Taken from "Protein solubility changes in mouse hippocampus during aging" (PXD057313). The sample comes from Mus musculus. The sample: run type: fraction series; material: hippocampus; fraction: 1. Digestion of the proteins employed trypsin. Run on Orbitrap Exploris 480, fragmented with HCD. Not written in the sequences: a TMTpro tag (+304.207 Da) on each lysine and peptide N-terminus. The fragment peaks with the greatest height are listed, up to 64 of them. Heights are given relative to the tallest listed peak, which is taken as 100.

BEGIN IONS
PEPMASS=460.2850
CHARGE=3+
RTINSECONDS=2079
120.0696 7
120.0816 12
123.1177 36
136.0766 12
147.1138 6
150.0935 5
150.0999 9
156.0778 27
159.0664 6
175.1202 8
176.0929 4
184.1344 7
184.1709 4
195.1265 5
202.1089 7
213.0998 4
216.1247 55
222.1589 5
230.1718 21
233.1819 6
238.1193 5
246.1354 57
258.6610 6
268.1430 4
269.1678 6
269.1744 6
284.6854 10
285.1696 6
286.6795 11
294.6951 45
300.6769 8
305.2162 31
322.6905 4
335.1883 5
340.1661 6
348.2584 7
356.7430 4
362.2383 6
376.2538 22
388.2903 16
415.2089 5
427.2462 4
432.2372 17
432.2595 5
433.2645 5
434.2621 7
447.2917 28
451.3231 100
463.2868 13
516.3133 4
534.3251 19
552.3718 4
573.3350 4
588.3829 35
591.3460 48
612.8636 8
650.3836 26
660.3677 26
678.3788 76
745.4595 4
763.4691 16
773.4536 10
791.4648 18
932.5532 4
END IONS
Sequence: AASGSLHK (prob. 99%)
Calculated mass: 1377.8225 Da | Bonds covered: 7 of 7 | Protein's organism: Mus musculus | Precursor neutral mass: 1377.833 Da | Order not shown by the fragments: none
Labelled peaks: [(451.3231, "y1"), (588.3829, "y2"), (294.6951, "y2²⁺"), (932.5532, "y6"), (376.2538, "b1"), (447.2917, "b2"), (534.3251, "b3"), (591.3460, "b4"), (678.3788, "b5"), (791.4648, "b6"), (516.3133, "b3-H2O"), (573.3350, "b4-H2O"), (660.3677, "b5-H2O"), (773.4536, "b6-H2O"), (348.2584, "a1"), (650.3836, "a5"), (763.4691, "a6"), (305.2162, "intact tag")]